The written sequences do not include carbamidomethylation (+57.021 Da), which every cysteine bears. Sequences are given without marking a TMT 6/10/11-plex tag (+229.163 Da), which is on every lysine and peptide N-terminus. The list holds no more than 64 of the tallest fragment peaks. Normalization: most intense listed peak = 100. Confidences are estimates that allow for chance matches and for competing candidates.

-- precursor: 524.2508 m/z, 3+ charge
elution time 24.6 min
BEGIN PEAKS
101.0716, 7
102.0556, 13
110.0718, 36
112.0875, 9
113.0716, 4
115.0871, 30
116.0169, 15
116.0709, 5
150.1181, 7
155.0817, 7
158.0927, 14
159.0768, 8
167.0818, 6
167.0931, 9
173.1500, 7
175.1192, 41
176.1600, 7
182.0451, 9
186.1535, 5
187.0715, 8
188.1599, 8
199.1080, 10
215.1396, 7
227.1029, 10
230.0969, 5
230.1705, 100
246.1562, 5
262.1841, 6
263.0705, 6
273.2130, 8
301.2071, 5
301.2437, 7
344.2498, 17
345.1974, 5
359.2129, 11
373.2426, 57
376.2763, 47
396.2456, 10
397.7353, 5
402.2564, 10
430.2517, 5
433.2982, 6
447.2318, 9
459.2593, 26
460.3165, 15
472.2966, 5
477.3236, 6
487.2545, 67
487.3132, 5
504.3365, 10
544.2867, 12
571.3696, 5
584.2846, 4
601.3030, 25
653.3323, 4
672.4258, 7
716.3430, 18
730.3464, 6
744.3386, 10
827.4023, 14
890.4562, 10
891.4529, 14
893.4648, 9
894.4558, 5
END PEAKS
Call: PCPCPEGPGSQR 0.99
Modified residues: only the fixed ones
Elemental formula: C61[13C]4H104N19[15N]O21S2
Precursor error: +4.8 ppm
Cleavages seen: 7 of 11
Protein's organism: Mus musculus
Precursor neutral mass: 1569.731 Da
Order not shown by the fragments: P1-C2, P3-C4, G9-Q11
Fragment matches: 101.0716 imm(Q) | 102.0556 imm(E) | 112.0875 imm(R-NH3) | 158.0927 y1-NH3 | 175.1192 y1 | 230.1705 whole tag | 447.2318 y4 | 459.2593 a2 | 487.2545 b2 | 544.2867 y5 | 584.2846 y6-NH3 | 601.3030 y6 | 716.3430 a4 | 730.3464 y7 | 744.3386 b4 | 827.4023 y8

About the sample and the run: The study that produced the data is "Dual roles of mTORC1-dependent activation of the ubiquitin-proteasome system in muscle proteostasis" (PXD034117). The sample was obtained from Mus musculus. Experimental condition: material: skeletal muscle. Digestion protease: trypsin. These spectra were measured on Q Exactive HF.